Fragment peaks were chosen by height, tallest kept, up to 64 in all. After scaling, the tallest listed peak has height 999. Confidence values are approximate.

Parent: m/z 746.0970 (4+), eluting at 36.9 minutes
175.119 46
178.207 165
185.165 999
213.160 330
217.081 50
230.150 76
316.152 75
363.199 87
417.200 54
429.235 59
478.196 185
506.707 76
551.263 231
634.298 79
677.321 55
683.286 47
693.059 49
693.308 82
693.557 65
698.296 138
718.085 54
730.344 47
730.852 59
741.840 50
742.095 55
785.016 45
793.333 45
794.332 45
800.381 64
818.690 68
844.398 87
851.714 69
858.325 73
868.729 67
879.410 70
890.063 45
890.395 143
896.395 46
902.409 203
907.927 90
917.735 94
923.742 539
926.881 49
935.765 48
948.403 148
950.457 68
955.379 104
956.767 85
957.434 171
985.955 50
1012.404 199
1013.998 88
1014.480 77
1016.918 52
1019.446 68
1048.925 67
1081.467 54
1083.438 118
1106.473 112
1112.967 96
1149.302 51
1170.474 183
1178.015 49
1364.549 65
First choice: LVTDVTKKEDSC[Carbamidomethyl]QLGHSAGPC[Carbamidomethyl]M[Oxidation]GMTSR - 0.95 or LVTDVTKKEDSC[Carbamidomethyl]QLGHSAGPC[Carbamidomethyl]MGM[Oxidation]TSR - 0.05
The peaks do not settle the modification site.
Mods: carbamidomethylation on C12, carbamidomethylation on C21 and oxidation on M22
Elemental formula: C119H201N37O44S4
Calculated monoisotopic mass: 2980.3511 Da
Error: +2.6 ppm
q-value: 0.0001
Residues whose order the peaks leave open: E9-D10, S11-L14, G15-H16, G23-M24, T25-S26
Fragment annotation for the leading candidate: y_1 = 175.119; a_2 = 185.165; b_2 = 213.160; int TD = 217.081; int TK = 230.150; int VTD = 316.152; y_3 = 363.199; int TDVT = 417.200; b_4 = 429.235; y_8^2 = 478.196; y_9^2 = 506.707; y_5 = 551.263; y_6-CH4SO = 634.298; y_25^4 = 693.059; y_25^4 M+1 = 693.308; y_25^4 M+2 = 693.557; y_6 = 698.296; precursor-NH3^4 = 741.840; precursor-NH3^4 M+1 = 742.095; y_21^3 = 785.016; y_7-CH4SO = 794.332; y_22^3 = 818.690; y_23^3 = 851.714; y_7 = 858.325; y_24^3 = 890.063; y_25^3 = 923.742; y_17^2 = 926.881; y_9-CH4SO = 948.403; y_8 = 955.379; y_26^3 = 956.767; y_9 = 1012.404; b_19^2 = 1013.998; y_19-CH4SO^2 = 1016.918; y_10-CH4SO = 1019.446; y_19^2 = 1048.925; y_10 = 1083.438; y_11-CH4SO = 1106.473; y_20^2 = 1112.967; y_11 = 1170.474; y_13 = 1364.549

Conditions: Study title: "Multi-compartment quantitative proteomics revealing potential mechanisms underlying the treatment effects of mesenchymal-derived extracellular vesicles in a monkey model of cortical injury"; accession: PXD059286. The sample was obtained from Macaca mulatta. Proteins were digested with trypsin. Instrument: Orbitrap Fusion Lumos, HCD.